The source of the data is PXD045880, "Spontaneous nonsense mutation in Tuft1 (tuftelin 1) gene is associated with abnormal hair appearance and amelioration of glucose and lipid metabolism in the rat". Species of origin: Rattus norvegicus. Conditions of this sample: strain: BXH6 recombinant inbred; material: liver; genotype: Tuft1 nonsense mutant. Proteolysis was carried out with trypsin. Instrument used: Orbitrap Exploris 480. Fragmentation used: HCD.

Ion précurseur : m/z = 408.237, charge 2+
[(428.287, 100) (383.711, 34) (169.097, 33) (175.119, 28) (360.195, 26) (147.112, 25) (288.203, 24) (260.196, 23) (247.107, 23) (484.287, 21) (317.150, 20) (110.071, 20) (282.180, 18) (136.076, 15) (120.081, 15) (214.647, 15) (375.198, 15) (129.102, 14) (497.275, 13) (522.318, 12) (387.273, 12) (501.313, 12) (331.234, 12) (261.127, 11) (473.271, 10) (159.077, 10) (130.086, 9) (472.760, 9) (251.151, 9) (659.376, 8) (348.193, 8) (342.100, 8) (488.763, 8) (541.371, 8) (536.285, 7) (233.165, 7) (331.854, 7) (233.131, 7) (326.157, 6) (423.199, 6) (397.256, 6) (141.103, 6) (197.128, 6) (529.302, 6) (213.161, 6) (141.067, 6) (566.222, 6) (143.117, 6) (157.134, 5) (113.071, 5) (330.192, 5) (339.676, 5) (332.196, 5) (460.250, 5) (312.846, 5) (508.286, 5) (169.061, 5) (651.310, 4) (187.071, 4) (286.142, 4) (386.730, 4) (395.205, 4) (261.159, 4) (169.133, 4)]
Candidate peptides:
  (pyro)-QYLPAIK - almost certain
Modifications: cyclisation to pyroglutamate on the N-terminus
Calculated mass: 814.4589 Da
Cleavages seen: 5 of 6
Protein match: Fibrinogen alpha chain (Fga, P06399)
Residues: 220-226
Measured neutral mass: 814.459 Da
Fragment matches: 129.102: y1-18, 130.086: y1-17, 136.076: imm. Y, 147.112: y1, 214.647: y4^2, 247.107: a2, 260.196: y2, 282.180: int LPA, 331.234: y3, 360.195: a3, 428.287: y4, 541.371: y5